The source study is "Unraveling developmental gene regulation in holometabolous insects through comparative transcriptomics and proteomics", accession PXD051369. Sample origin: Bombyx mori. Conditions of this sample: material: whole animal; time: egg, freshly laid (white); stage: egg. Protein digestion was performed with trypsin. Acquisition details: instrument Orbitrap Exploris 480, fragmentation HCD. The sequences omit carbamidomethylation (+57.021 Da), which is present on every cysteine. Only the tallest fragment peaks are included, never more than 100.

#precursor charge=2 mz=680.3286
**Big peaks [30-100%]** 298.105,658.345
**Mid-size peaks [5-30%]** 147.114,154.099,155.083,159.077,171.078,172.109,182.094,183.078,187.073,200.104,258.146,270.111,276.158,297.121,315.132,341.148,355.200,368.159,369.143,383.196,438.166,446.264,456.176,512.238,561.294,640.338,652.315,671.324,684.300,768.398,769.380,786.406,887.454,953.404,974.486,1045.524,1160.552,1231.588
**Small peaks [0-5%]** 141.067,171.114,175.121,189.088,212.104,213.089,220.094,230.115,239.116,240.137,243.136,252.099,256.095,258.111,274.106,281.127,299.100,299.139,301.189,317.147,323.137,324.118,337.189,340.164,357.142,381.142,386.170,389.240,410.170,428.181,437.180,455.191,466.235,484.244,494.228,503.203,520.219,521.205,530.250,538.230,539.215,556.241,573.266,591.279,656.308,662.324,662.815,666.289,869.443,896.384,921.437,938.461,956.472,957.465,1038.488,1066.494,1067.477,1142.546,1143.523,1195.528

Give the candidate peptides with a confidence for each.
QADASTQPDGLEK [99%]

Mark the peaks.
141.067 (internal-AS-H2O), 147.114 (y1), 159.077 (internal-AS), 171.078 (internal-ST-H2O), 171.114 (internal-GL), 172.109 (a2), 182.094 (b2-H2O), 183.078 (b2-NH3), 187.073 (internal-AD), 189.088 (internal-ST), 200.104 (b2), 212.104 (internal-TQ-H2O), 213.089 (internal-PD), 230.115 (internal-TQ), 243.136 (internal-LE), 256.095 (internal-DAS-H2O), 258.111 (internal-ADA), 258.146 (y2-H2O), 270.111 (internal-PDG), 274.106 (internal-DAS), 276.158 (y2), 297.121 (b3-H2O), 298.105 (b3-NH3), 299.139 (internal-STQ-H2O), 315.132 (b3), 317.147 (internal-STQ), 341.148 (internal-QPD), 368.159 (b4-H2O), 369.143 (b4-NH3), 383.196 (internal-PDGL), 386.170 (b4), 389.240 (y3), 446.264 (y4), 455.191 (b5-H2O), 456.176 (b5-NH3), 512.238 (internal-PDGLE), 556.241 (b6-H2O), 561.294 (y5), 640.338 (y6-H2O), 658.345 (y6), 671.324 (parent-H2O(2+)), 684.300 (b7-H2O), 768.398 (y7-H2O), 769.380 (y7-NH3), 786.406 (y7), 869.443 (y8-H2O), 887.454 (y8), 896.384 (b9-H2O), 953.404 (b10-H2O), 956.472 (y9-H2O), 957.465 (y9-NH3), 974.486 (y9), 1045.524 (y10), 1066.494 (b11-H2O), 1067.477 (b11-NH3), 1142.546 (y11-H2O), 1143.523 (y11-NH3), 1160.552 (y11), 1195.528 (b12-H2O), 1231.588 (y12)

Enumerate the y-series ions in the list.
y1, y2, y3, y4, y5, y6, y7, y8, y9, y10, y11 and y12.

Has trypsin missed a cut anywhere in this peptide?
Missed cleavages: none.